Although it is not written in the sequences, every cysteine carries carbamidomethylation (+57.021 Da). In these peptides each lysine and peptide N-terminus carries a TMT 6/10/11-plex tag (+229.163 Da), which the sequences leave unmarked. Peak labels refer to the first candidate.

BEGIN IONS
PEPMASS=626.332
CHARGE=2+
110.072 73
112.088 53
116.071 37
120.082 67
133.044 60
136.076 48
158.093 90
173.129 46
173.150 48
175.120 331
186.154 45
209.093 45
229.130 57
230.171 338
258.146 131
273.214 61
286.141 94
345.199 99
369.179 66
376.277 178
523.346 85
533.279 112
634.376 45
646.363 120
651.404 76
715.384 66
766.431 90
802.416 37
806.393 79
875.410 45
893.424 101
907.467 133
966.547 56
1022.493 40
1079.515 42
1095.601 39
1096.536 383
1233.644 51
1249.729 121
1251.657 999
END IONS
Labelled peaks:
* 175.120 = y1 +R
* 907.467 = y8
* 345.199 = b1 +D
* 533.279 = b3 +ST
* 646.363 = b4 +I
* 806.393 = b5 +C
* 893.424 = b6 +S
* 158.093 = y1-NH3
* 229.130 = y2-NH3
* 875.410 = b6-H2O
* 1251.657 = parent
* 112.088 = immonium R-NH3
* 133.044 = immonium C(cam)
* 230.171 = intact tag
Candidate: DSTICSLAR
Confidence: 99%
PTMs: only the fixed ones; Elemental formula: C48[13C]4H91N14[15N]O18S; Monoisotopic mass: 1250.6492 Da; Cleavages seen: 6 of 8; Source protein: 2-isopropylmalate synthase (leuA, Q0KCT8); Position in protein: 67-75; Observed mass: 1250.649 Da; Residues the ladder does not order: S2-T3, L7-A8

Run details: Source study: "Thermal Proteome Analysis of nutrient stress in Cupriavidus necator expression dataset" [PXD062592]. Biological source: Cupriavidus necator H16. Conditions of this sample: strain: H16; material: cells. Cleavage enzyme: trypsin. Source instrument: Q Exactive. Fragment m/z values are singly charged equivalents where a charge could be assigned, and as recorded otherwise.